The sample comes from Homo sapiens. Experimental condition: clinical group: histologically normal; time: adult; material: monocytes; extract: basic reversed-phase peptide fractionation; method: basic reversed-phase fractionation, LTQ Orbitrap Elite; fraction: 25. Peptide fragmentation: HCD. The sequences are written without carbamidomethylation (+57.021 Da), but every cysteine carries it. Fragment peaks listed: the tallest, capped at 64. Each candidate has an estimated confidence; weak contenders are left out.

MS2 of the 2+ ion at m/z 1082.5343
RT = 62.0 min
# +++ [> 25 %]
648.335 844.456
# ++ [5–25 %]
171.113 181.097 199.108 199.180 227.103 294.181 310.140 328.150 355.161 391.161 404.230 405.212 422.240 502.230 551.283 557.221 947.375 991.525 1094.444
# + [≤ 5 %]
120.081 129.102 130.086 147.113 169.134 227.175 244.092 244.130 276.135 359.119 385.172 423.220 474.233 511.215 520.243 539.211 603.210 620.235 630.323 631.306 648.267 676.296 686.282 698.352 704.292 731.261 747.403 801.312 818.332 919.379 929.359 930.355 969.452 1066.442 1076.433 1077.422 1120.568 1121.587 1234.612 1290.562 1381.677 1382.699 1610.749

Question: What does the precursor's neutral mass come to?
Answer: From (m/z − 1.00728) × 2 we get 2163.054 Da.

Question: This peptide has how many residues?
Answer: 19 residues long.

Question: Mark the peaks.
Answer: 147.113 y1 | 294.181 y2 | 422.240 y3 | 551.283 y4 | 648.335 y5 | 747.403 y6 | 844.456 y7 | 991.525 y8 | 1120.568 y9 | 1234.612 y10 | 1381.677 y11 | 1610.749 y14 | 969.452 y17^2 | 227.175 b2 | 129.102 y1-H2O | 130.086 y1-NH3 | 404.230 y3-H2O | 405.212 y3-NH3 | 630.323 y5-H2O | 631.306 y5-NH3 | 199.180 a2 | 171.113 int PT-CO | 181.097 int PT-H2O | 199.108 int PT | 227.103 int PE | 244.092 int NE | 276.135 int QF | 310.140 int PTE-H2O | 328.150 int PTE | 355.161 int PEQ | 359.119 int EGGD | 385.172 int PTEG | 391.161 int FNE | 502.230 int PEQF | 557.221 int PTEGGD | 698.352 int PVPEQF | 120.081 imm(F)

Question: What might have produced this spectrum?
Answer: LIPTEGGDFNEFPVPEQFK (0.99)

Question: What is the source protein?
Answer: Adenylyl cyclase-associated protein 1 (CAP1, Q01518), residues 440 to 458.